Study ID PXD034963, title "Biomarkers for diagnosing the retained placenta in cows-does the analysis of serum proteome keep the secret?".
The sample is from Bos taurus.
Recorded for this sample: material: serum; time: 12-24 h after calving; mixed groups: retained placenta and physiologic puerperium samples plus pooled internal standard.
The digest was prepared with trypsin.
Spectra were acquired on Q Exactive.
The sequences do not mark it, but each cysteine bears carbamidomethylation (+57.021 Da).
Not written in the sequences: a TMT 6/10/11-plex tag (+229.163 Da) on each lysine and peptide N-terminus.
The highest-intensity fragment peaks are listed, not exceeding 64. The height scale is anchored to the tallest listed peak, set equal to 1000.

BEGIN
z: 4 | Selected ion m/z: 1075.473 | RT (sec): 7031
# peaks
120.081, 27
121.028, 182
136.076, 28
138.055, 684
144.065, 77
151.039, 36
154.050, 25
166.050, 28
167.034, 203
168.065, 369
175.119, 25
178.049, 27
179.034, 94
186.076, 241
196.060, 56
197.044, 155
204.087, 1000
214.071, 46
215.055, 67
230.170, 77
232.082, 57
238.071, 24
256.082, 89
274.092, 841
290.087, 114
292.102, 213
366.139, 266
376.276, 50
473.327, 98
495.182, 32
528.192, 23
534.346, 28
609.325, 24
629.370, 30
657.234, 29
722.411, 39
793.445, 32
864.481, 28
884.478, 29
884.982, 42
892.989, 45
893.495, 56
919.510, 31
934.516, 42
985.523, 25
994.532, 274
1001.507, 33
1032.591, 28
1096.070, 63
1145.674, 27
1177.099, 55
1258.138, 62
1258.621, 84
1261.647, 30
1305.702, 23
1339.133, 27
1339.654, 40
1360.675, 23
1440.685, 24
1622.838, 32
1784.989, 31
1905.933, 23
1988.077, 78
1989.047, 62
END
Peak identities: 204.087 = ox HexNAc | 274.092 = ox NeuAc-H2O | 138.055 = ox HexNAc fragment | 168.065 = ox HexNAc-2H2O | 994.532 = Y1^2 | 366.139 = ox HexHexNAc | 186.076 = ox HexNAc-H2O | 292.102 = ox NeuAc | 290.087 = ox NeuGc-H2O | 1988.077 = Y1 | 144.065 = ox HexNAc fragment | 230.170 = intact tag | 1096.070 = Y2^2 | 1258.138 = Y4^2 | 893.495 = Y0^2 M+1 | 1177.099 = Y3^2 | 376.276 = y1 | 892.989 = Y0^2 | 722.411 = b4 | 793.445 = b5 | 1784.989 = Y0 | 657.234 = ox HexHexNAcNeuAc | 864.481 = b6 | 534.346 = y3 | 1339.133 = Y5^2 | 120.081 = immonium F | 609.325 = b3 | 528.192 = ox Hex2HexNAc
Possible sequences:
1. TFMLAASWN(HexNAc4Hex5NeuAc2NeuGc1)GTK with an M+2 precursor: highly likely, 90%
Monoisotopic mass: 4295.8324 Da | Backbone bonds with an ion: 6 of 11 | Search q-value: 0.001 | Observed mass: 4297.863 Da (M+2 peak)